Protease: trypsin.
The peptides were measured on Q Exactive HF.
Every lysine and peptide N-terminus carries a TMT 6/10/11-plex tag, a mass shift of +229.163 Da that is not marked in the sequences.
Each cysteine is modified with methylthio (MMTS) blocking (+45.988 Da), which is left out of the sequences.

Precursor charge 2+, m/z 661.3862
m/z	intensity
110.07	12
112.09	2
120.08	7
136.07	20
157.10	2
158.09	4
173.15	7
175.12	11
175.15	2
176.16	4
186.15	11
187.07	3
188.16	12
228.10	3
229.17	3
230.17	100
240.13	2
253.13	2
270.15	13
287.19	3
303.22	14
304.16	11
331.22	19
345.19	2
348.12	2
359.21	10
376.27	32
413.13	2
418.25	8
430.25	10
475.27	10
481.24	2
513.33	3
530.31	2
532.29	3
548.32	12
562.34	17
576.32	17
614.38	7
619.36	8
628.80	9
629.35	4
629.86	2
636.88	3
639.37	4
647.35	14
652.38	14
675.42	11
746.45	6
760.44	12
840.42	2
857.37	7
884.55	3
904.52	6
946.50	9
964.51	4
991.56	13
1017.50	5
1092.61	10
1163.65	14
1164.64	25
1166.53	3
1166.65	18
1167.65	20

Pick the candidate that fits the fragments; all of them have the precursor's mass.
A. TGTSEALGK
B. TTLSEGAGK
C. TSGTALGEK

Answer: C (TSGTALGEK).

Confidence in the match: 99%
Peak annotations: 230.17 tag ion, 303.22 a1, 331.22 b1, 376.27 y1, 418.25 b2, 475.27 b3, 548.32 a4, 562.34 y3, 576.32 b4, 619.36 a5, 629.35 b5-H2O, 647.35 b5, 652.38 prec-H2O 2+, 675.42 y4, 746.45 y5, 760.44 b6, 904.52 y7, 946.50 b8, 991.56 y8